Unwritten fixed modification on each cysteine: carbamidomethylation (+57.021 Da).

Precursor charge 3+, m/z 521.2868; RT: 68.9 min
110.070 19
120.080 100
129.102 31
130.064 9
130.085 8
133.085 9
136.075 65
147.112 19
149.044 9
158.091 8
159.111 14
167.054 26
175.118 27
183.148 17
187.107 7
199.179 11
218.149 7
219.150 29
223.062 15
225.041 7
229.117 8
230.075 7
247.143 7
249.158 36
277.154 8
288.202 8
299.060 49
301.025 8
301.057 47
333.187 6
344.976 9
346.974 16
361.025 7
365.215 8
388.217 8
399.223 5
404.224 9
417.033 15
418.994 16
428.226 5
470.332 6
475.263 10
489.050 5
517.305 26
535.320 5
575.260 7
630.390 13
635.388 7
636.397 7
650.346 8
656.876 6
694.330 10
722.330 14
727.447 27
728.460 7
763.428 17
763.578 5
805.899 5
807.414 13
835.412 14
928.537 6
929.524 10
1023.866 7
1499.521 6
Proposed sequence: ALALYQWAIGAWAK - 90%
PTMs: none
Elemental formula: C77H112N18O17
Theoretical neutral mass: 1560.8453 Da
Precursor mass error: -4.3 ppm
Intensity explained: 16%
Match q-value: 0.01
Protein: Putative Outer membrane efflux protein (NITMOv2_4293, A0A0K2GI97)
Organism: Nitrospira moscoviensis
Precursor neutral mass: 1560.839 Da
Order not fixed by the main ion series: A1-G10
Identified fragments: 129.102 = y1-H2O, 130.085 = y1-NH3, 136.075 = immonium Y, 147.112 = y1, 218.149 = y2, 404.224 = y3, 475.263 = y4

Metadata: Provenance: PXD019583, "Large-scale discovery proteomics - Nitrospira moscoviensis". The sample originates from Nitrospira moscoviensis. Sample conditions: run type: fraction series; strain: M-1; genome: NZ_CP011801.1; material: cells; medium: NOB mineral salts medium with nitrite; setting: membrane bioreactor, steady state; extract: soluble protein fraction, high pH reversed-phase fractionated; fraction: high pH fraction 8. Digestion of the proteins employed trypsin. Instrument for these spectra: Q Exactive.